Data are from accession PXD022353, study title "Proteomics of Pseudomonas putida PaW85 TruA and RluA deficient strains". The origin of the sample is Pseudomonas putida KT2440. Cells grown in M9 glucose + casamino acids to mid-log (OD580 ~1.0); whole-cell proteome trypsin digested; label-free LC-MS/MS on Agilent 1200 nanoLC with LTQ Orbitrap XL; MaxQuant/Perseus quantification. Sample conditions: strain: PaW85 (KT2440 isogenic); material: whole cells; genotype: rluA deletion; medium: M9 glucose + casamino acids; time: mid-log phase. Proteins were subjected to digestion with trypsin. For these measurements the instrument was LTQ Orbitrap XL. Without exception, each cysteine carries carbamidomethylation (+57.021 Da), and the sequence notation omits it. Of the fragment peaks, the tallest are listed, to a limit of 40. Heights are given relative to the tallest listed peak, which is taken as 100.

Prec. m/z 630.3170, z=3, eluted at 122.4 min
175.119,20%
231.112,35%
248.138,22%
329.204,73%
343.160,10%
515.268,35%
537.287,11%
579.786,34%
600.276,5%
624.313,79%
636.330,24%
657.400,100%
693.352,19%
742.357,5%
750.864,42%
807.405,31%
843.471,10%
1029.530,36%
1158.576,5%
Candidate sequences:
1. QFLDNLEGEADPEKKR (confidence 99%)
Modified residues: none | Formula: C81H129N23O29 | Calculated monoisotopic mass: 1887.9327 Da | Mass error: -1.8 ppm | Matched intensity: 92% | Bonds covered: 9 of 15 | Taxon: Pseudomonas putida | Measured neutral mass: 1887.929 Da
Ion assignments: 657.400 = y_5+; 624.313 = precursor-H2O+++; 329.204 = y_5++; 750.864 = y_13++; 1029.530 = y_9+; 515.268 = y_9++; 579.786 = y_10++; 807.405 = y_14++; 636.330 = y_11++; 248.138 = a_2+; 175.119 = y_1+; 693.352 = y_12++; 843.471 = y_7+; 343.160 = internal LDN; 600.276 = b_5-H2O+; 742.357 = y_13-NH3++; 1158.576 = y_10+